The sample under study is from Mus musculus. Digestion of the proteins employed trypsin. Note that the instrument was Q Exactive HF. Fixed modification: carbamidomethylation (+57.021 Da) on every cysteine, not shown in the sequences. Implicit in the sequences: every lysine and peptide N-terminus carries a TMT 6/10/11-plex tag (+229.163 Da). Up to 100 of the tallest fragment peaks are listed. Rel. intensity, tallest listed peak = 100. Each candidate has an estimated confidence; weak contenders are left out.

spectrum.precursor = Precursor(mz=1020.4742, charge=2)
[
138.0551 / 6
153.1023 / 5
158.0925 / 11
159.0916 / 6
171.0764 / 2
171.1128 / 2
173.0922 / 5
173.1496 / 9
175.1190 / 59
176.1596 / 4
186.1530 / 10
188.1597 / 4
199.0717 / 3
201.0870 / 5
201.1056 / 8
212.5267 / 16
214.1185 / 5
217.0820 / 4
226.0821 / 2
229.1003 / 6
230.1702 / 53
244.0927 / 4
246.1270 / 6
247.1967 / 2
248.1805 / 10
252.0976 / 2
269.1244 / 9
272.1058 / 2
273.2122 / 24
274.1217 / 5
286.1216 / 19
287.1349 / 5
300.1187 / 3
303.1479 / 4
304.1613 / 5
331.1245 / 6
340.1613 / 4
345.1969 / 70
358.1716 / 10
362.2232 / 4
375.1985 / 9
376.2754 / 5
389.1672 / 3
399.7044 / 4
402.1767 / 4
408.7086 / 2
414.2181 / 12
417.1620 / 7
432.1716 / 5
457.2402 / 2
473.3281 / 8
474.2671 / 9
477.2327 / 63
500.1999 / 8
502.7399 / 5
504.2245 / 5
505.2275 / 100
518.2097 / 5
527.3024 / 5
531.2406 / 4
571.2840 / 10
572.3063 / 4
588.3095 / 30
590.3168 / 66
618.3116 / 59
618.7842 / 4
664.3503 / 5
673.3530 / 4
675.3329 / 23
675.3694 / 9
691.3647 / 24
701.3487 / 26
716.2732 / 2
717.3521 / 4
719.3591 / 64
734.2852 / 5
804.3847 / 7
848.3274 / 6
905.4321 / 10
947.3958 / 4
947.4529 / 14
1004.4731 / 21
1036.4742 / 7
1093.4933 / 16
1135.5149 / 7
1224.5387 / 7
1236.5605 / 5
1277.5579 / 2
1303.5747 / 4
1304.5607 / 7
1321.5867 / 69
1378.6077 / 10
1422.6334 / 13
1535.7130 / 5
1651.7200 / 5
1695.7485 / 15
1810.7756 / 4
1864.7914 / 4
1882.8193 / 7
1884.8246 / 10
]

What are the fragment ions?
175.1190 is y1 +R, 304.1613 is y2 +E, 375.1985 is y3 +A, 474.2671 is y4 +V, 588.3095 is y5 +N, 717.3521 is y6 +E, 804.3847 is y7 +S, 905.4321 is y8 +T, 1036.4742 is y9 +M, 1093.4933 is y10 +G, 1224.5387 is y11 +M, 1321.5867 is y12 +P, 1422.6334 is y13 +T, 1535.7130 is y14 +L, 1695.7485 is y15 +C, 345.1969 is b1 +D, 505.2275 is b2 +C, 618.3116 is b3 +L, 719.3591 is b4 +T, 947.4529 is b6 +PM, 1004.4731 is b7 +G, 1135.5149 is b8 +M, 1236.5605 is b9 +T, 158.0925 is y1-NH3, 287.1349 is y2-NH3, 358.1716 is y3-NH3, 457.2402 is y4-NH3, 571.2840 is y5-NH3, 1303.5747 is y12-H2O, 1304.5607 is y12-NH3, 701.3487 is b4-H2O, 477.2327 is a2, 590.3168 is a3, 691.3647 is a4, 171.1128 is int(VA), 173.0922 is int(AE-CO), 199.0717 is int(SE-H2O), 201.0870 is int(AE), 201.1056 is int(PM-CO), 214.1185 is int(NV), 217.0820 is int(SE), 226.0821 is int(EN-H2O), 229.1003 is int(PM), 244.0927 is int(EN), 246.1270 is int(CL-CO), 274.1217 is int(CL), 286.1216 is int(PMG), 331.1245 is int(SEN), 417.1620 is int(PMGM), 432.1716 is int(TSEN), 518.2097 is int(PMGMT), 230.1702 is intact tag

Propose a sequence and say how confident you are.
* DCLTPMGMTSENVAER: 99%

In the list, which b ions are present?
b1, b2, b3, b4, b6, b7, b8 and b9.